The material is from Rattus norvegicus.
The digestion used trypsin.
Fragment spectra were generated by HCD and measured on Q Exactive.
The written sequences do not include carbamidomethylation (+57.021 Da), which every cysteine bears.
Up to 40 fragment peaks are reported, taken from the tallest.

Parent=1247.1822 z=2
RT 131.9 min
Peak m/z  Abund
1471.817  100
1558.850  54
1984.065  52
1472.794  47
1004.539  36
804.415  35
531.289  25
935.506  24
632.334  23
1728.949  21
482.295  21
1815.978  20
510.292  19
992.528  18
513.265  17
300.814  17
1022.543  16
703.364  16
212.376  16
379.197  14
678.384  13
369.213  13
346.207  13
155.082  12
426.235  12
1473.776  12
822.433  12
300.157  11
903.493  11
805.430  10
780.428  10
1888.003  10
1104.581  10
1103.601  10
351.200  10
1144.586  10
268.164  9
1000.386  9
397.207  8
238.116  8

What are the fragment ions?
  346.21 y4
  531.29 y6
  632.33 y7
  703.36 y8
  804.42 y9
  903.49 y10
  1004.54 y11
  1103.60 y12
  1471.82 y16
  1558.85 y17
  1728.95 y19
  1815.98 y20
  1984.07 y22
  992.53 y22^2+
  300.16 b3
  397.21 b4
  510.29 b5
  678.38 b7
  822.43 b9
  935.51 b10
  1022.54 b11
  379.20 b4-H2O
  369.21 a4
  482.30 a5
  155.08 GP internal
  268.16 GPL internal
  426.24 PASGI internal
  513.27 PASGIS internal

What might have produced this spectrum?
LEGPLPASGISPGTLVTVTATGQAAGK
Confidence in the match: confident, 99%
Lower-ranked matches: -

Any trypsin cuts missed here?
The peptide contains none.

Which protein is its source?
Iron-sulfur cluster assembly factor IBA57, mitochondrial (Iba57, D4ADG2), residues 285 to 311.

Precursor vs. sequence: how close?
Against the calculated m/z of 1247.1816, the error is +0.5 ppm.